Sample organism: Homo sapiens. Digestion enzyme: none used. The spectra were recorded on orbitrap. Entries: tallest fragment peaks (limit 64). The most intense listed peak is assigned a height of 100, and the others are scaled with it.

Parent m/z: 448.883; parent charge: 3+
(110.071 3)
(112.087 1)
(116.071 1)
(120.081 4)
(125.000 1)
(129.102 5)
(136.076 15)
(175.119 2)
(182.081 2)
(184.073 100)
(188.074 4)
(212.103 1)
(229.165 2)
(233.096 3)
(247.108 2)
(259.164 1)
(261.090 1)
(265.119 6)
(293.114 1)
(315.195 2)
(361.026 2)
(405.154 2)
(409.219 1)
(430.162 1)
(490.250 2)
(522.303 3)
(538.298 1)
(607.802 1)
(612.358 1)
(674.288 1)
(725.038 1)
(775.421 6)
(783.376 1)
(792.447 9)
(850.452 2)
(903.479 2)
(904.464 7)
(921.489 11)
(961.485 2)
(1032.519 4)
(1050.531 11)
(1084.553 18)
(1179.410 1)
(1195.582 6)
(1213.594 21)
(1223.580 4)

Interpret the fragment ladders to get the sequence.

The precursor appears at m/z 448.883 with charge 3+; its neutral mass is 1343.627 Da.

The y series is read from the C-terminus and starts from water plus a proton (19.018):
y1 182.081: +163.063 = Y
y3 409.219: +227.138 = a gap that fits A + R, or L/I + N, or Q + V (order open)
y4 522.303: +113.084 = L/I
y6 792.447: +270.144 = a gap that fits N + R (order open)
y7 921.489: +129.042 = E
y8 1084.553: +163.064 = Y
y9 1213.594: +129.041 = E
Delta mass, final y ion to intact peptide (MH+): 131.04 = M

Partial sequence: MEYE[gap 270.144]L[gap 227.138]Y. Read L as L or I.

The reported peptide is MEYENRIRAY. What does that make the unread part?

NR accounts for the 270.144 gap (calc. 270.144).
RA accounts for the 227.138 gap (calc. 227.138).
The whole peptide comes to 1343.629 Da, against 1343.627 measured.

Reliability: confident, 99%
Fragment matches: 182.081 [y(1)], 409.219 [y(3)], 522.303 [y(4)], 792.447 [y(6)], 921.489 [y(7)], 1084.553 [y(8)], 1213.594 [y(9)], 261.090 [b(2)], 775.421 [y(6)-NH3], 903.479 [y(7)-H2O], 904.464 [y(7)-NH3], 1195.582 [y(9)-H2O], 233.096 [a(2)], 112.087 [imm(R-NH3)], 136.076 [imm(Y)]